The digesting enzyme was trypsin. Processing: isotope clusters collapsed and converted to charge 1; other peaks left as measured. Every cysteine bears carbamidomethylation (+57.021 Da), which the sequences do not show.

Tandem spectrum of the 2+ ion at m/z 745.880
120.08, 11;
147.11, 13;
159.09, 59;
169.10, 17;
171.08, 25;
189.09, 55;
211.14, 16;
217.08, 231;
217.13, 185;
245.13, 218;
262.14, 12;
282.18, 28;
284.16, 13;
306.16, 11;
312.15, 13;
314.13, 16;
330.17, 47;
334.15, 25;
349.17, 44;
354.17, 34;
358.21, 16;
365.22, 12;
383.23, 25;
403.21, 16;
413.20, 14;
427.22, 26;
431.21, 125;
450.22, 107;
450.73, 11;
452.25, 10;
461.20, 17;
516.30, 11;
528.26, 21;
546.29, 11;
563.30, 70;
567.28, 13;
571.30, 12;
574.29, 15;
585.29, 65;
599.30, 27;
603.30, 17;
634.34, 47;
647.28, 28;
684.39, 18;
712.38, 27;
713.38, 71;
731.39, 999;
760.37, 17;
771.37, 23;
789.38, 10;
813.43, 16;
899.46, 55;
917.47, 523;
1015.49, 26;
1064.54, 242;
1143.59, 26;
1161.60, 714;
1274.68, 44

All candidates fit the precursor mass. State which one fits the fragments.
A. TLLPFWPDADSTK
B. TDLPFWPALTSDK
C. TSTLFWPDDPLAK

The answer is B.

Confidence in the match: 99%
Assigned peaks: 731.39 is y7+ | 1161.60 is y10+ | 917.47 is y8+ | 1064.54 is y9+ | 217.08 is b2+ | 245.13 is internal PF | 217.13 is internal PF-CO | 431.21 is internal PFW | 450.22 is y4+ | 713.38 is y7-H2O+ | 563.30 is y5+ | 585.29 is internal PALTSD | 159.09 is immonium W | 899.46 is y8-H2O+ | 189.09 is a2+ | 330.17 is b3+ | 634.34 is y6+ | 1274.68 is y11+ | 349.17 is y3+ | 282.18 is internal PAL | 599.30 is internal PFWPA | 712.38 is internal PFWPAL | 1143.59 is y10-H2O+ | 427.22 is b4+ | 383.23 is internal PALT | 334.15 is internal FW | 528.26 is internal PFWP | 169.10 is internal PA | 760.37 is b6+ | 211.14 is internal LP | 358.21 is internal LPF | 574.29 is b5+ | 312.15 is b3-H2O+ | 147.11 is y1+ | 262.14 is y2+ | 306.16 is internal FW-CO | 120.08 is immonium F | 546.29 is a5+ | 450.73 is y8-NH3++